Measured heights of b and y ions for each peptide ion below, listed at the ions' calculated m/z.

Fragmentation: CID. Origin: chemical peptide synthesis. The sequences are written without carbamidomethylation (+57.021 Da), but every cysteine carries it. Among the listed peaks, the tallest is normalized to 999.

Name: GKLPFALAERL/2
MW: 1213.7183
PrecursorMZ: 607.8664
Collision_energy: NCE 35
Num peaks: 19
186.124 60 b2
288.203 20 y2
299.208 150 b3
417.246 20 y3
458.766 110 y8^2
488.283 70 y4
515.308 160 y9^2
542.319 90 b10^2
543.329 30 b5
579.356 280 y10^2
601.367 30 y5
614.366 10 b6
672.404 60 y6
727.450 40 b7
798.487 20 b8
819.472 80 y7
916.525 999 y8
927.530 10 b9
1029.609 140 y9

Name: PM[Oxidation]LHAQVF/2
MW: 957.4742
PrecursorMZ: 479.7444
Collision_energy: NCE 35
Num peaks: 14
166.086 70 y1
245.095 20 b2
265.155 120 y2
347.671 679 b6^2
358.180 20 b3
393.213 20 y3
397.205 999 b7^2
464.250 20 y4
495.238 70 b4
566.276 70 b5
601.309 10 y5
694.334 260 b6
714.393 20 y6
793.403 130 b7

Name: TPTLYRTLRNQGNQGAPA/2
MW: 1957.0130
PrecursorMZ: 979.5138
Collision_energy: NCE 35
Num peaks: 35
300.155 26 b3
413.239 26 b4
443.225 13 y5
551.822 39 b9^2
557.268 26 y6
576.303 39 b5
608.844 65 b10^2
613.815 26 y12^2
614.289 52 y7
672.873 65 b11^2
691.866 65 y13^2
701.383 130 b12^2
732.404 221 b6
742.348 91 y8
758.405 208 b13^2
773.398 104 y14^2
822.434 260 b14^2
829.940 337 y15^2
833.452 363 b7
850.945 999 b15^2
856.391 272 y9
880.464 350 y16^2
886.464 779 b16^2
928.990 506 y17^2
934.990 597 b17^2
946.536 182 b8
1012.492 208 y10
1102.637 195 b9
1125.576 298 y11
1216.680 78 b10
1226.624 506 y12
1344.738 26 b11
1382.725 39 y13
1401.760 39 b12
1545.788 26 y14

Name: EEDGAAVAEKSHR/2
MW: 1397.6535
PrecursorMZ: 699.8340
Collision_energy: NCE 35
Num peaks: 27
259.092 20 b2
312.178 60 y2
364.196 20 y6^2
399.210 260 y3
413.730 40 y7^2
449.249 80 y8^2
484.767 80 y9^2
502.178 20 b5
513.278 999 y10^2
527.305 360 y4
544.249 10 b11^2
570.791 420 y11^2
573.215 70 b6
635.313 190 y12^2
656.347 300 y5
672.284 120 b7
727.385 859 y6
743.321 50 b8
826.453 490 y7
872.363 70 b9
897.490 350 y8
968.527 60 y9
1000.458 90 b10
1025.549 80 y10
1087.490 40 b11
1140.576 40 y11
1224.549 120 b12

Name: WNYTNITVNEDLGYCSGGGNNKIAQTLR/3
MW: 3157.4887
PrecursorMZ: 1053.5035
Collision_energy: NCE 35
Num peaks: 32
464.193 20 b3
517.309 20 y4
557.820 10 y10^2
565.241 20 b4
588.346 30 y5
614.841 10 y12^2
658.357 30 y13^2
679.283 20 b5
701.430 20 y6
738.373 50 y14^2
792.367 50 b6
819.904 20 y15^2
848.415 120 y16^2
893.415 20 b7
904.957 110 y17^2
943.568 20 y8
962.471 80 y18^2
992.484 50 b8
1026.992 100 y19^2
1084.013 440 y20^2
1133.548 220 y21^2
1184.072 999 y22^2
1240.614 160 y23^2
1286.082 20 b23^2
1297.635 270 y24^2
1315.708 10 y13
1321.601 10 b24^2
1348.159 320 y25^2
1350.596 50 b11
1429.691 270 y26^2
1475.738 10 y14
1492.696 50 b27^2